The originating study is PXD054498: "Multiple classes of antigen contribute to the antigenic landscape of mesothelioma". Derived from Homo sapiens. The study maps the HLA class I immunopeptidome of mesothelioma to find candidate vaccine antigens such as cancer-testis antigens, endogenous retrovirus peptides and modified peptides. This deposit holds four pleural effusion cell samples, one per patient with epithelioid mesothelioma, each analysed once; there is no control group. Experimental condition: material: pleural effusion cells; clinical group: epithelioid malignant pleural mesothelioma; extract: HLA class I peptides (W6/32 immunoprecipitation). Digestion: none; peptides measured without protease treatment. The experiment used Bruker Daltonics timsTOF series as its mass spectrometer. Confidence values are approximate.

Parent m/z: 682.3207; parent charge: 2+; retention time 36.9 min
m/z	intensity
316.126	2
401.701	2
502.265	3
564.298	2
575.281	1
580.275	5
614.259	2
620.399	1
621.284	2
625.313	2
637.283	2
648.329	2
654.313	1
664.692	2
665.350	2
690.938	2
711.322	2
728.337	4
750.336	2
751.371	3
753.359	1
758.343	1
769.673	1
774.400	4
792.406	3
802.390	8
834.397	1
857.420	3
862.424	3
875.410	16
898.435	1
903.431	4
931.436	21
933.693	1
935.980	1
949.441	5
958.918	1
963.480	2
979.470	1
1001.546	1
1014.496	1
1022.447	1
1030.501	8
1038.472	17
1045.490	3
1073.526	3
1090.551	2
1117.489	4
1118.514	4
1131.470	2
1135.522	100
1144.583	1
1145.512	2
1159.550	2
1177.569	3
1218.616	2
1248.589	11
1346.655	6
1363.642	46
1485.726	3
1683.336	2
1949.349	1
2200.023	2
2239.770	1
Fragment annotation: y2-H2O = 316.126, b9^2 = 580.275, y5-NH3 = 711.322, y5 = 728.337, b6 = 792.406, internal-PYFRTH = 802.390, y6 = 875.410, b8 = 1030.501, y7 = 1038.472, y8 = 1135.522, b9 = 1159.550, y9 = 1248.589, p = 1363.642
Sequence: DLPYFRTHEW
Est. probability: 0.99
Lower-ranked matches: none close
Mods: none
Monoisotopic mass: 1362.6357 Da
Precursor error: -6.5 ppm
Explained intensity: 64%
Cleavages seen: 8 of 9
Precursor neutral mass: 1362.627 Da
Order not fixed by the main ion series: T7-H8